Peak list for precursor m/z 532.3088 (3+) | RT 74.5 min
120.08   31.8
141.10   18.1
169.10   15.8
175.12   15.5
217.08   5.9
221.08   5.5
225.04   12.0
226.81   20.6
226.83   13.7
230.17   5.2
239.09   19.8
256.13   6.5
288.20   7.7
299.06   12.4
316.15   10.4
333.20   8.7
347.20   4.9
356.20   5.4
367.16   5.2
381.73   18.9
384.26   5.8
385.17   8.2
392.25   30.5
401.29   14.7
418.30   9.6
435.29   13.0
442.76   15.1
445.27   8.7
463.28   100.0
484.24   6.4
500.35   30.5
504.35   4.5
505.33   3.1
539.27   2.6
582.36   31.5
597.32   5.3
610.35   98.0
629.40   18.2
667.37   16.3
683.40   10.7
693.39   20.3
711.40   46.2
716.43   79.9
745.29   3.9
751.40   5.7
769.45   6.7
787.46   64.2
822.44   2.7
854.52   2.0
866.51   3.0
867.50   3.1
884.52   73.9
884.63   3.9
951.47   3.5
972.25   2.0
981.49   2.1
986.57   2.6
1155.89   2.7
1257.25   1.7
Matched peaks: 175.12 = y1 +R, 288.20 = y2 +L, 401.29 = y3 +L, 500.35 = y4 +V, 629.40 = y5 +E, 716.43 = y6 +S, 787.46 = y7 +A, 884.52 = y8 +P, 442.76 = y8 2+, 392.25 = b1 +(tmtpro)-S, 463.28 = b2 +A, 610.35 = b3 +F, 711.40 = b4 +T, 384.26 = y3-NH3, 769.45 = y7-H2O, 866.51 = y8-H2O, 867.50 = y8-NH3, 445.27 = b2-H2O, 693.39 = b4-H2O, 435.29 = a2, 582.36 = a3, 683.40 = a4, 141.10 = int. PA-CO, 169.10 = int. PA, 217.08 = int. SE, 256.13 = int. PAS, 316.15 = int. SEV, 385.17 = int. PASE, 484.24 = int. PASEV, 597.32 = int. PASEVL, 120.08 = F immonium
Sequence: (tmtpro)-SAFTPASEVLLR
How sure: confident, 99%
Mods: a TMTpro tag on the N-terminus
Theoretical neutral mass: 1593.9051 Da
Precursor mass error: -0.3 ppm
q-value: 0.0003
Stretches of unproven order: none

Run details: Enzyme: trypsin. Source instrument: Orbitrap Fusion Lumos.